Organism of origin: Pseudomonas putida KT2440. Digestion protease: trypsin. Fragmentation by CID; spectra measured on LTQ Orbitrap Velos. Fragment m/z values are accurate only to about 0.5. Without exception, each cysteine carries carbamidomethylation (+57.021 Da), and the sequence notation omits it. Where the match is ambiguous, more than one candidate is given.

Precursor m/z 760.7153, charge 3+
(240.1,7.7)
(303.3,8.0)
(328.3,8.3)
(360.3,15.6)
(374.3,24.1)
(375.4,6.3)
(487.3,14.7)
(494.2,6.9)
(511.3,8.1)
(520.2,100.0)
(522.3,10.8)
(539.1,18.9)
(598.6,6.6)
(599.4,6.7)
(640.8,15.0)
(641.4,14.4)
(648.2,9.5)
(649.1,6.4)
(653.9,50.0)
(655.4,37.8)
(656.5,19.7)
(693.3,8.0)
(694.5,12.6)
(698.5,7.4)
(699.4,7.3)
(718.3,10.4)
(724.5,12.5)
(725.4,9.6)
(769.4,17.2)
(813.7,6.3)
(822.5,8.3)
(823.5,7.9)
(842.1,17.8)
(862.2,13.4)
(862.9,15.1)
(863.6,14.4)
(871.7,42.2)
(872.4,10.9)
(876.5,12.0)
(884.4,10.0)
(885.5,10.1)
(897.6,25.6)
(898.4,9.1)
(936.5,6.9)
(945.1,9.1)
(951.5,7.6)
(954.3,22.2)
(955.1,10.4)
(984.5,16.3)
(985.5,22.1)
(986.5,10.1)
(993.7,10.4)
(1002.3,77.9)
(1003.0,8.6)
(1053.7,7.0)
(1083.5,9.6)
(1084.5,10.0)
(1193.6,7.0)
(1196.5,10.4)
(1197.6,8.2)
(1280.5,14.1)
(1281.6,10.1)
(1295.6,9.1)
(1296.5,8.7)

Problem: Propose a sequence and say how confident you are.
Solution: NYGGFPVGGSFLVTDNPAIAQR (99%)

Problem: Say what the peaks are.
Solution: 303.3 is y2, 328.3 is y6 2+, 374.3 is y3, 375.4 is y3 isotope, 487.3 is y4, 511.3 is a5, 539.1 is b5, 599.4 is y11 2+, 648.2 is b13 2+, 655.4 is y6, 656.5 is y6 isotope, 718.3 is b7-NH3, 769.4 is y7, 813.7 is b16 2+, 862.2 is b17 2+, 871.7 is y17 2+, 884.4 is y8, 897.6 is b18 2+, 945.1 is y18 2+ or b19-H2O 2+, 954.3 is b19 2+, 985.5 is y9, 986.5 is y9 isotope, 1002.3 is y20 2+, 1053.7 is b21 2+, 1083.5 is b11 or y21 2+, 1084.5 is y10, 1196.5 is b12, 1295.6 is b13, 1296.5 is b13 isotope

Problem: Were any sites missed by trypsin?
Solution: No site was missed.